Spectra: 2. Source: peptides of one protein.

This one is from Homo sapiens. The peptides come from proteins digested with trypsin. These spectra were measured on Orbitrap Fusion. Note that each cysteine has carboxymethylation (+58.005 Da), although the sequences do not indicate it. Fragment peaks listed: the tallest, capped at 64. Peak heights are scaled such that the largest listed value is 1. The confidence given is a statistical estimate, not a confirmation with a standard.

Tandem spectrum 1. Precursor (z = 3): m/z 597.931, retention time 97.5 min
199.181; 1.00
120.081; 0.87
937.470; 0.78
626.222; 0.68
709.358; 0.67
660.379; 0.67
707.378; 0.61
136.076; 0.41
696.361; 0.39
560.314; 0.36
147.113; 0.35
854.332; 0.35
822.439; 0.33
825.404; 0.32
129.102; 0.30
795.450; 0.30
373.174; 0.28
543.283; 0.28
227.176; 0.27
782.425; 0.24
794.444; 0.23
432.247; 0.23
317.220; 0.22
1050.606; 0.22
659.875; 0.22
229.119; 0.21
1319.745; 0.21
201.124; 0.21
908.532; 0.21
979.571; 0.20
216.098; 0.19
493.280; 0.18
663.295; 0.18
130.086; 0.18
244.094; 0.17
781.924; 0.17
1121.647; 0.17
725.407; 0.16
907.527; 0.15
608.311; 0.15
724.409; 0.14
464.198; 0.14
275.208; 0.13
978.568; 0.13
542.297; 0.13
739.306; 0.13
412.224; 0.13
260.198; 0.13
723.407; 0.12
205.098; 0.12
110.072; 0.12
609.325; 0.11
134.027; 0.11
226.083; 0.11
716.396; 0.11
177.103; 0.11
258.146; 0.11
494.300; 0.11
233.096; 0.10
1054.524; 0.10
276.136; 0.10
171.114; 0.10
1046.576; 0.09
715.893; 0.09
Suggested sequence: YYHAQCNFFQDGLK (firm, 99%)
What each peak is: [(120.081, "immonium F"), (707.378, "y6"), (136.076, "immonium Y"), (560.314, "y5"), (147.113, "y1"), (129.102, "y1-H2O"), (543.283, "y5-NH3"), (432.247, "y4"), (317.220, "y3"), (663.295, "b5"), (130.086, "y1-NH3"), (464.198, "b3"), (542.297, "y5-H2O"), (260.198, "y2"), (110.072, "immonium H")]

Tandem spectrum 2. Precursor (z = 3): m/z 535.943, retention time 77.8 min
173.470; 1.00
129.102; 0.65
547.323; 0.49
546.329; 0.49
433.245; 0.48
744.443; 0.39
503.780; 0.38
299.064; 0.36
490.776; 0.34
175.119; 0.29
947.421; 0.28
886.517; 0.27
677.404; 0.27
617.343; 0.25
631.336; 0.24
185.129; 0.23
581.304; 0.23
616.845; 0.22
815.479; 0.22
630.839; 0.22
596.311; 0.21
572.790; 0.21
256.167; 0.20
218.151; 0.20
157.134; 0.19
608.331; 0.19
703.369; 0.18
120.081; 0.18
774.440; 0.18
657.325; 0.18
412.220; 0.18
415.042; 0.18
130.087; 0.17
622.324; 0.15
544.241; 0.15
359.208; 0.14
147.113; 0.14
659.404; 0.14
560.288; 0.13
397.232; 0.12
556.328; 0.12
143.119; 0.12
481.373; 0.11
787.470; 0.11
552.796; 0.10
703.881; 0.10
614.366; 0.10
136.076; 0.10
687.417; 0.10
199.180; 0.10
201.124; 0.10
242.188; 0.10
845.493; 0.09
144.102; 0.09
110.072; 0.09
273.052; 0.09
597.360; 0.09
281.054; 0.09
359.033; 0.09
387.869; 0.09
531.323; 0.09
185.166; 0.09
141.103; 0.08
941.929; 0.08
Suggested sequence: LKATQCEDLLSQAK (firm, 99%)
What each peak is: [(129.102, "y1-H2O"), (546.329, "y5"), (433.245, "y4"), (947.421, "b8"), (218.151, "y2"), (774.440, "y7"), (130.087, "y1-NH3"), (147.113, "y1"), (659.404, "y6"), (201.124, "y2-NH3"), (242.188, "b2")]

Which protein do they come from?
Arf-GAP with SH3 domain, ANK repeat and PH domain-containing protein 1 (ASAP1, Q9ULH1).

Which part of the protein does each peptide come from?
YYHAQCNFFQDGLK (243-256), LKATQCEDLLSQAK (680-693).

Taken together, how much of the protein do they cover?
Together they cover 28 out of 1129 residues (2%).